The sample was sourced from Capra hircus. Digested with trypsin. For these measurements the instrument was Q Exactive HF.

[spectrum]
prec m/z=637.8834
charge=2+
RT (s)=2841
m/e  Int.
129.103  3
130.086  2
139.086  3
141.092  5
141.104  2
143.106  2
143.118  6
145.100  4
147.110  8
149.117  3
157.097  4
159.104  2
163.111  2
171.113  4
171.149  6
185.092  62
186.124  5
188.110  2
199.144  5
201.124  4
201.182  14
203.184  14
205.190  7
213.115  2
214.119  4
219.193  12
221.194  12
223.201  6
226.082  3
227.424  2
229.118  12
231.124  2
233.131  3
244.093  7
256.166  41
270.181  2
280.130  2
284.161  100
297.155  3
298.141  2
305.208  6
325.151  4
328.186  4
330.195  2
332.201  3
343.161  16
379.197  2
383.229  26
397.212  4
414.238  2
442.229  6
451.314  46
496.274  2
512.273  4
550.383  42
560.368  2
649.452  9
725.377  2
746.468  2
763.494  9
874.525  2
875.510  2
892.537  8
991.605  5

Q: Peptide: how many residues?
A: Length: 9 residues.

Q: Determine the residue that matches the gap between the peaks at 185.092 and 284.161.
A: The peaks are 99.069 apart, matching valine (V) with residue mass 99.068.

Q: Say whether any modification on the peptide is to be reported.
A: Yep: acetylation on the N-terminus and an iTRAQ 8-plex tag on K9.

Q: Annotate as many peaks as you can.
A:
ion	m/z
y1 +K[+304.2054]	451.314
y2 +V	550.383
y3 +V	649.452
y4 +N	763.494
y5 +E	892.537
y6 +V	991.605
b2 +[+42.0106]-AA	185.092
b3 +V	284.161
b4 +V	383.229
b5 +E	512.273
b7 +NV	725.377
y4-NH3	746.468
y5-H2O	874.525
y5-NH3	875.510
a2	157.097
a3	256.166
internal AV-CO	143.118
internal AV	171.113
internal VV-CO	171.149
internal NV-CO	186.124
internal VV	199.144
internal VE-CO	201.124
internal NV	214.119
internal EN-H2O	226.082
internal VE	229.118
internal EN	244.093
internal AVV	270.181
internal VEN-H2O	325.151
internal VVE	328.186
internal VEN	343.161
internal VVEN	442.229

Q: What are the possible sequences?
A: [+42.0106]-AAVVENVVK[+304.2054]
Est. probability: 99%

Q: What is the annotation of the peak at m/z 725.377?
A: Ion: b7. m/z: 725.377. Corresponds to the first 7 residues (AAVVENV), charge 1+.

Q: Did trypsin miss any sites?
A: Missed sites: 0.

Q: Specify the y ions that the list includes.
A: y1, y2, y3, y4, y5 and y6.